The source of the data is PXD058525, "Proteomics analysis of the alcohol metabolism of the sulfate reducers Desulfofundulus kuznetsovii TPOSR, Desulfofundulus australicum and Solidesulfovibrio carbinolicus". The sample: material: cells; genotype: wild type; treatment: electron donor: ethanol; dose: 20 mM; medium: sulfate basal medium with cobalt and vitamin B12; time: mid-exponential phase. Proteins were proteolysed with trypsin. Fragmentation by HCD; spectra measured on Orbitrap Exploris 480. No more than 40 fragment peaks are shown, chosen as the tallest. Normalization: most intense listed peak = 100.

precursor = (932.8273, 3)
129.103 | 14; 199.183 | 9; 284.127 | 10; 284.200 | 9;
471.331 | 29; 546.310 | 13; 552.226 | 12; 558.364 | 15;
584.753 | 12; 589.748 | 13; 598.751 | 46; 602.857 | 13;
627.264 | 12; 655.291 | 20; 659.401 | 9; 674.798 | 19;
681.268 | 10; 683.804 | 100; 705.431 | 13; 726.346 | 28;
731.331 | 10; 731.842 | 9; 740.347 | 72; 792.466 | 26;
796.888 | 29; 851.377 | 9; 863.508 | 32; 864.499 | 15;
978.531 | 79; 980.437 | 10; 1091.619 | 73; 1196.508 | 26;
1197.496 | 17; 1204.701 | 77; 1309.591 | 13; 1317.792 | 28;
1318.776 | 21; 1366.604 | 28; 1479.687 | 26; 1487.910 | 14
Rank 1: PADMHEGLESEIGLILLDASFSPVKK
Probability correct: 99%
Formula: C125H202N30O40S | Theoretical neutral mass: 2795.4415 Da | Error: +6.6 ppm | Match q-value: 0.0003 | Measured neutral mass: 2795.460 Da
Assignments:
471.331	y4
558.364	y5
705.431	y6
792.466	y7
863.508	y8
978.531	y9
1091.619	y10
546.310	y10++
1204.701	y11
602.857	y11++
1317.792	y12
659.401	y12++
1487.910	y14
284.127	b3
552.226	b5
681.268	b6
851.377	b8
1196.508	b11
598.751	b11++
1309.591	b12
655.291	b12++
1366.604	b13
683.804	b13++
1479.687	b14
740.347	b14++
796.888	b15++
129.103	y1-H2O
589.748	b11-H2O++
674.798	b13-H2O++
284.200	internal-IGL